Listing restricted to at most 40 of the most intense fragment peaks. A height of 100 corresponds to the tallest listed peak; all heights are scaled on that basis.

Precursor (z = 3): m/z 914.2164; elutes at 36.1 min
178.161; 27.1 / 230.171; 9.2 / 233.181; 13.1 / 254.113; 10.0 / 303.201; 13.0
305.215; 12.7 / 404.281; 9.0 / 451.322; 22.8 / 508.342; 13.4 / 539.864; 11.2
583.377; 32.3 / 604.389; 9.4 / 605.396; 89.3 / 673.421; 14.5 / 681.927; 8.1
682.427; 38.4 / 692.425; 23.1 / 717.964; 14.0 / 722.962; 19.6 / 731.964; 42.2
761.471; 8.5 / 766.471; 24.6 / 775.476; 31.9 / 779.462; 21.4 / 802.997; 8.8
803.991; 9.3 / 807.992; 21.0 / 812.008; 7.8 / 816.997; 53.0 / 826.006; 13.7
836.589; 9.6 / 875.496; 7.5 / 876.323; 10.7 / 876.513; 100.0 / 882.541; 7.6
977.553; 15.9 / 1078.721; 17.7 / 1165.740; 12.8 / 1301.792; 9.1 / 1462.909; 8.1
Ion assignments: 451.32 is y1 +K[+304.2071], 508.34 is y2 +G, 605.40 is y3 +P, 303.20 is y3^2+, 692.43 is y4 +S, 779.46 is y5 +S, 876.51 is y6 +P, 977.55 is y7 +T, 404.28 is b1 +[+304.2071]-V, 836.59 is b2 +K[+304.2071], 1078.72 is b4 +LE, 539.86 is b4^2+, 1165.74 is b5 +S, 583.38 is b5^2+, 682.43 is b7^2+ +PT, 1462.91 is b8 +V, 731.96 is b8^2+, 775.48 is b9^2+ +S, 826.01 is b10^2+ +T, 882.54 is b11^2+ +L, 673.42 is b7-H2O^2+, 722.96 is b8-H2O^2+, 766.47 is b9-H2O^2+, 817.00 is b10-H2O^2+, 305.22 is tag ion
Possible peptides:
1. [+304.2071]-VK[+304.2071]LESPTVSTLTPSSPGK[+304.2071], 99%
Calculated mass: 2739.6204 Da | Intensity explained: 79% | Bonds covered: 15 of 17 | Protein match: Pyrroline-5-carboxylate reductase 2 (PYCR2, Q96C36) | Position in protein: 290-307 | Species: Homo sapiens | Observed mass: 2739.627 Da | Residues whose order the peaks leave open: L3-E4, P6-T7

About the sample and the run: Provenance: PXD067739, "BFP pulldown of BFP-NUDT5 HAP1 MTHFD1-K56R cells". Material from Homo sapiens was analysed. The study looks for proteins that interact with NUDT5 by pulling down BFP-tagged NUDT5 from HAP1 cells carrying the MTHFD1 K56R mutation. Cells were grown in full IMDM, IMDM with dialysed FBS, or dialysed medium with adenosine; a catalytically inactive NUDT5 E112Q variant was also tested, and NUDT5 knockout cells served as control. Samples were in duplicate and multiplexed with TMT. Proteins were proteolysed with trypsin. Instrument: Orbitrap Fusion Lumos, HCD.